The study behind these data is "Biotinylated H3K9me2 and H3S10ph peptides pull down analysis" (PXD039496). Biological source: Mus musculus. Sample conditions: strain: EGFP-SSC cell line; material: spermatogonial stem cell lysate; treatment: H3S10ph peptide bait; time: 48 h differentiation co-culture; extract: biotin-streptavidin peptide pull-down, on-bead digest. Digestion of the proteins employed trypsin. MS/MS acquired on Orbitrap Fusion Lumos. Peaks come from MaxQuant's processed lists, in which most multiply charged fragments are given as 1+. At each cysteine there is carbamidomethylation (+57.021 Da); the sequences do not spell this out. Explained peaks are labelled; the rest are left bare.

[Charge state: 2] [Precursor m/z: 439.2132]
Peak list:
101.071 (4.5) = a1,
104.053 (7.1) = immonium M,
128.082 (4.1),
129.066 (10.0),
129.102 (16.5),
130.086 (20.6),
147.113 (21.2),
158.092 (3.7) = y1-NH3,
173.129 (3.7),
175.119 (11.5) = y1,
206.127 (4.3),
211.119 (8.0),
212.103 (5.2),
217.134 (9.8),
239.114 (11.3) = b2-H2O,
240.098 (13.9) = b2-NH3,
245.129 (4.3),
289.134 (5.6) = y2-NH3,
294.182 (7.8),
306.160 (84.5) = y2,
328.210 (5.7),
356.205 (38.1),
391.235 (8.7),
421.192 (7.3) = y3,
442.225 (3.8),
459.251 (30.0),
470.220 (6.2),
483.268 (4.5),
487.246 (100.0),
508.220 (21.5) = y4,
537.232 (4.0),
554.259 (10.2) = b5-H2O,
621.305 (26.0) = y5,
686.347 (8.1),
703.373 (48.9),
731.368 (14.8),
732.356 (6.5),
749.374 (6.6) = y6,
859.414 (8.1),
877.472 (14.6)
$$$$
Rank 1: QQLSDMR [secure]
Modifications: none | Bonds covered: 6 of 6 | Precursor neutral mass: 876.412 Da